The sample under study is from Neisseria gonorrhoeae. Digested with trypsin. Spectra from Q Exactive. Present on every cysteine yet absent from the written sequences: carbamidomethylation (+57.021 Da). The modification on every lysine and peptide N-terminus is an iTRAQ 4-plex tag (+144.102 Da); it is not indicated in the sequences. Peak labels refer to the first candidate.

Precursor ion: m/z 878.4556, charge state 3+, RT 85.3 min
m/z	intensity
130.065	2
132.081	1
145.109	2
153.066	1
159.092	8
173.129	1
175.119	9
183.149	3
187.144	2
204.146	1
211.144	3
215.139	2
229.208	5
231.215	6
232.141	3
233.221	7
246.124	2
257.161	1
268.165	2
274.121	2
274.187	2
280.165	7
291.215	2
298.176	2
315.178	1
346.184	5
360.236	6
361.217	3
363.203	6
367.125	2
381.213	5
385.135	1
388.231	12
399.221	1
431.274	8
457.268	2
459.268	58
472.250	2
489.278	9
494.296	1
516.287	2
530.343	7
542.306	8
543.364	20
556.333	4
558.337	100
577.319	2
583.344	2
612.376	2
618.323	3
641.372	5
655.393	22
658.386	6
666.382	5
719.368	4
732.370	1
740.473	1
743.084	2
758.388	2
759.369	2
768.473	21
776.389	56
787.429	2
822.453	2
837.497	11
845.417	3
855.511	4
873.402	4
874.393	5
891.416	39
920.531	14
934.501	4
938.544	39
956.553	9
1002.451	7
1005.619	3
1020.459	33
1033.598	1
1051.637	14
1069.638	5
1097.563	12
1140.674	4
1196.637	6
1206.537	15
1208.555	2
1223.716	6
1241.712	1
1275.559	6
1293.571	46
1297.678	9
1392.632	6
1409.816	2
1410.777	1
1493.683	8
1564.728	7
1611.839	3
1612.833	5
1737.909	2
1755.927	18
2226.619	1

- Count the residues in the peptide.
  Residues: 24.

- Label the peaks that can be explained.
  175.119 [y1], 274.187 [y2], 361.217 [y3], 489.278 [y4], 618.323 [y5], 719.368 [y6], 776.389 [y7], 891.416 [y8], 1020.459 [y9], 1206.537 [y10], 1293.571 [y11], 1392.632 [y12], 1493.683 [y13], 1564.728 [y14], 232.141 [b1], 388.231 [b3], 459.268 [b4], 558.337 [b5], 655.393 [b6], 768.473 [b7], 855.511 [b8], 956.553 [b9], 1069.638 [b10], 1140.674 [b11], 1241.712 [b12], 257.161 [y2-NH3], 472.250 [y4-NH3], 759.369 [y7-NH3], 873.402 [y8-H2O], 874.393 [y8-NH3], 1002.451 [y9-H2O], 1275.559 [y11-H2O], 837.497 [b8-H2O], 938.544 [b9-H2O], 1223.716 [b12-H2O], 1409.816 [b14-H2O], 204.146 [a1], 360.236 [a3], 431.274 [a4], 530.343 [a5], 740.473 [a7], 183.149 [internal-PL-CO], 187.144 [internal-TI-CO], 211.144 [internal-PL], 215.139 [internal-TI], 268.165 [internal-AVP], 280.165 [internal-PLS-H2O], 298.176 [internal-PLS], 399.221 [internal-PLST], 583.344 [internal-PLSTIA], 159.092 [immonium W], 145.109 [intact tag]

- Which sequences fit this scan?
  - SGVAVPLSTIATVSWEN[Deamidated]GTEQSVR, firm, 99%

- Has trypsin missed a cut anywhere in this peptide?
  None were missed.

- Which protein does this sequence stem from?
  Efflux pump membrane transporter (mtrD, A0AAQ1IJM7), residues 792 to 815; number of other genes with the same peptide: 2.

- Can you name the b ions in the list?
  b1, b3, b4, b5, b6, b7, b8, b9, b10, b11 and b12.

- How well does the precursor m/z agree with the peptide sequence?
  We calculate m/z 878.4561, so the error is -0.6 ppm.